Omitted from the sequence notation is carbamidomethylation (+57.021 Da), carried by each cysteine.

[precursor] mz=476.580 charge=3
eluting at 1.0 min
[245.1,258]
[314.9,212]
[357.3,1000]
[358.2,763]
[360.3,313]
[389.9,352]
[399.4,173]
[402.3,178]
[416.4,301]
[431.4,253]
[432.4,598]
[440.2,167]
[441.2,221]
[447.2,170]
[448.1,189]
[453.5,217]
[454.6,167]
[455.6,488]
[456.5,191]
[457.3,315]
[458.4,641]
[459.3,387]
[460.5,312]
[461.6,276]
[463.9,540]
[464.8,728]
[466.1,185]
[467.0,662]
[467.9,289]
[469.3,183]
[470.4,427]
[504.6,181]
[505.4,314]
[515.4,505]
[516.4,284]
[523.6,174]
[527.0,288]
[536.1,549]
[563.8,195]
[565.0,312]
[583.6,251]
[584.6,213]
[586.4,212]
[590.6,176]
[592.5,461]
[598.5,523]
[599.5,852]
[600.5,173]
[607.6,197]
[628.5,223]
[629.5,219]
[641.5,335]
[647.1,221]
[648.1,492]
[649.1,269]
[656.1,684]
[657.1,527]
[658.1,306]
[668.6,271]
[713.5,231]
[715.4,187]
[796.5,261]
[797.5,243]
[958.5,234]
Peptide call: DEIIDEDQLPIK
Assignment confidence: 99%
Elemental formula: C62H102N14O24
Theoretical neutral mass: 1426.7191 Da
Matched intensity: 21%
Cleavages seen: 8 of 11
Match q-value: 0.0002
Order not shown by the fragments: D1-E2, I4-D5, P10-I11
Identified fragments: b2+ (245.1), y3+ (357.3), y4-NH3+ or b4-H2O+ (453.5), y4+ (470.4), y9++ (536.1), b5+ (586.4), y10++ (592.5), y5+ (598.5), b11++ (641.5), y6+ (713.5), b6+ (715.4), b8+ (958.5)

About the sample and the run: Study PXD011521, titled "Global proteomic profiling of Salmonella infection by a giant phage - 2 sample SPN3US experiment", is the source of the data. Digestion was done with trypsin. Spectrometer: LTQ Orbitrap Velos. Expect fragment mass errors of up to 0.5 m/z.